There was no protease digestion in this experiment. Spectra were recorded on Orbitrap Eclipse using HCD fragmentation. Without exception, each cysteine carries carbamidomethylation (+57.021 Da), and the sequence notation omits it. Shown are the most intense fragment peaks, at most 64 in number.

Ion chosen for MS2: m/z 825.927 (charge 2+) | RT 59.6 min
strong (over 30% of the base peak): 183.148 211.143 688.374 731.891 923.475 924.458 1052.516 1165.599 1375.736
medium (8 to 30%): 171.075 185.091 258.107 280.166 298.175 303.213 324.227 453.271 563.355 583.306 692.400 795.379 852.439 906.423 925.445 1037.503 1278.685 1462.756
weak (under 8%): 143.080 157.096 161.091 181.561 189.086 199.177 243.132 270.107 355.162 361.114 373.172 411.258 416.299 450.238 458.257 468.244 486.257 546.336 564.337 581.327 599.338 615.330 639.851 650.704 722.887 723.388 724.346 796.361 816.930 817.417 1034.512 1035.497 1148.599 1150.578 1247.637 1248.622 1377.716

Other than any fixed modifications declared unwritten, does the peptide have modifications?
No, nothing to report.

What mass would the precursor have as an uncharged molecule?
1649.839 Da [(m/z − 1.00728) × 2].

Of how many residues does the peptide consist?
Residue count: 14.

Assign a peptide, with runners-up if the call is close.
STSPLLEACEFLRK
Assignment confidence: 99%

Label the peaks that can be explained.
1052.516 y8+ | 688.374 y11++ | 923.475 y7+ | 1165.599 y9+ | 731.891 y12++ | 1375.736 y11+ | 183.148 internal PL-CO | 211.143 internal PL | 852.439 y6+ | 171.075 b2-H2O+ | 1278.685 y10+ | 258.107 b3-H2O+ | 298.175 internal SPL | 303.213 y2+ | 692.400 y5+ | 185.091 internal SP | 280.166 internal SPL-H2O | 324.227 internal PLL | 1462.756 y12+ | 453.271 internal PLLE | 583.306 y9++ | 486.257 b5+ | 1034.512 y8-H2O+ | 1035.497 y8-NH3+ | 157.096 internal SP-CO | 723.388 y12-H2O++ M+1 | 817.417 p-NH3++ | 458.257 a5+ | 355.162 b4-H2O+ | 411.258 internal SPLL | 416.299 y3+ | 373.172 b4+ | 243.132 internal LE | 722.887 y12-H2O++ | 161.091 a2+ | 546.336 y4-NH3+ | 189.086 b2+ | 816.930 p-H2O++ | 468.244 b5-H2O+ | 599.338 b6+ | 361.114 internal EAC | 581.327 b6-H2O+ | 639.851 y10++

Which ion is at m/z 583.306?
You are looking at y9++ at m/z 583.306, which corresponds to the last 9 residues (LEACEFLRK), charge 2+.

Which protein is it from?
Lactotransferrin (LTF, P02788), residues 697 to 710.

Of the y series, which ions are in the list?
y2, y3, y5, y6, y7, y8, y9, y10, y11 and y12.